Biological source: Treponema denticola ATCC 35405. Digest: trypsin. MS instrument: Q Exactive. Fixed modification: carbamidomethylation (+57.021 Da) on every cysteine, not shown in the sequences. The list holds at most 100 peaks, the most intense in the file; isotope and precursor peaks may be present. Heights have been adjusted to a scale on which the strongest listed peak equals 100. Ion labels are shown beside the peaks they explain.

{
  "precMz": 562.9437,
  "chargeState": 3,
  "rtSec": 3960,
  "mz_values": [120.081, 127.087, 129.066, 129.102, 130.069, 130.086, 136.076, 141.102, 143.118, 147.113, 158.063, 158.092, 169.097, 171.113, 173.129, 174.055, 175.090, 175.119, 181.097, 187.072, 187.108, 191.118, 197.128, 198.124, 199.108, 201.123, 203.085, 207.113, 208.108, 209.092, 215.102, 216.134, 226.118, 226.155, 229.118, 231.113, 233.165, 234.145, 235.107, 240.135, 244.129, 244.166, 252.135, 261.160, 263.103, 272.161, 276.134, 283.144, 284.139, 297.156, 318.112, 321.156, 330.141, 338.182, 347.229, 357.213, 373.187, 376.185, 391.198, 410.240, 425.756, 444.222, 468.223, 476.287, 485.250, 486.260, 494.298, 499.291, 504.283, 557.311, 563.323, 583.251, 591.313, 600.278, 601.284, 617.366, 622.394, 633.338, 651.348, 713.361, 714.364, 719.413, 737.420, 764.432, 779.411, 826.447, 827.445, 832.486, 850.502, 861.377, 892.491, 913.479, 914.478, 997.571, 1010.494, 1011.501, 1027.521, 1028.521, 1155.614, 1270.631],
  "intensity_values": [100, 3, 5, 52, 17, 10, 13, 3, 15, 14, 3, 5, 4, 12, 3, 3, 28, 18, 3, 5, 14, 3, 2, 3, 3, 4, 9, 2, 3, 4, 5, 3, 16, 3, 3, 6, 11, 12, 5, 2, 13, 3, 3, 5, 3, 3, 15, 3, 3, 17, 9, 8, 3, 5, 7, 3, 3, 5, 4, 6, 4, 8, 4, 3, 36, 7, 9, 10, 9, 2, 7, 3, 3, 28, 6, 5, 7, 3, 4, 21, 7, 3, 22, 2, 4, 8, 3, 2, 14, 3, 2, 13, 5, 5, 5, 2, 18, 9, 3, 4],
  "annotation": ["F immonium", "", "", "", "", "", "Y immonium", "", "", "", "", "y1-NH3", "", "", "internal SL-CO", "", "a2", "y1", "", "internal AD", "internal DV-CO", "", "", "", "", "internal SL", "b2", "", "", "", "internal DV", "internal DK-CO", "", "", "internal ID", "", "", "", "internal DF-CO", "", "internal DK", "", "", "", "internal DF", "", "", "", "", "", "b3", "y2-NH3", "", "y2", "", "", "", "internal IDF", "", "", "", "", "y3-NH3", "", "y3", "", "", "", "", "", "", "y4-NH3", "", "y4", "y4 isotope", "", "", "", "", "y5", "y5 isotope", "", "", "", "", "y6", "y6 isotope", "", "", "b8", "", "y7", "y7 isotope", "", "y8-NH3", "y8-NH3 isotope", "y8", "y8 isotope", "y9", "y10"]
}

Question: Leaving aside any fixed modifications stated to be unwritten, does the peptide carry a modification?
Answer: No, there is none to report.

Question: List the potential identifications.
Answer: MADVDKNSLIDFYR [0.99]

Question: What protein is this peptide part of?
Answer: Uncharacterized protein (TDE_1128, Q73NM4), residues 325 to 338.